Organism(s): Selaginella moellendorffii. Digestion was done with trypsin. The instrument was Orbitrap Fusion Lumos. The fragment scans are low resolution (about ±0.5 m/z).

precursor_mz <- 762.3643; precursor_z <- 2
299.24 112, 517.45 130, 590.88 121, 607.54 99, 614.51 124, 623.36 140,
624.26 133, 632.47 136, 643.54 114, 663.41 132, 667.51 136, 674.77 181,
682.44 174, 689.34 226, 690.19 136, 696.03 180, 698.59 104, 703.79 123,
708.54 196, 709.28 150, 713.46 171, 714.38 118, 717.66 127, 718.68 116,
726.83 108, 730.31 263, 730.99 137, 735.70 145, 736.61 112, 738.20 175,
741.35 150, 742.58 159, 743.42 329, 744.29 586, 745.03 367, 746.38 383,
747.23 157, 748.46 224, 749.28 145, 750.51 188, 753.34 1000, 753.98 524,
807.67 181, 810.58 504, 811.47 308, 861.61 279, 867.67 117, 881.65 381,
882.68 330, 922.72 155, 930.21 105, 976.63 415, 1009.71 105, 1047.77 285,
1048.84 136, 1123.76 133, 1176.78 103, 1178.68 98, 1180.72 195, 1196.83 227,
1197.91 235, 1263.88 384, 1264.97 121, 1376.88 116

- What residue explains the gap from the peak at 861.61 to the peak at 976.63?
  Peak-to-peak difference 115.02; matches aspartate (D), residue mass 115.03.

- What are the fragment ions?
  y4 517.45
y8 861.61
y9 +D 976.63
y10 +A 1047.77
y11 +E 1176.78
y12 +S 1263.88
y12 2+ 632.47
y13 +L 1376.88
b6 663.41
precursor-H2O 2+ 753.34
y10 M+1 1048.84
y12 M+1 1264.97

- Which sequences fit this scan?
  FLSEADGDTAQLEK
Confidence in the match: high

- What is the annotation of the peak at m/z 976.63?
  It is y9 at m/z 976.63: the last 9 residues (DGDTAQLEK), charge 1+.

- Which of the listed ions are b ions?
  b6.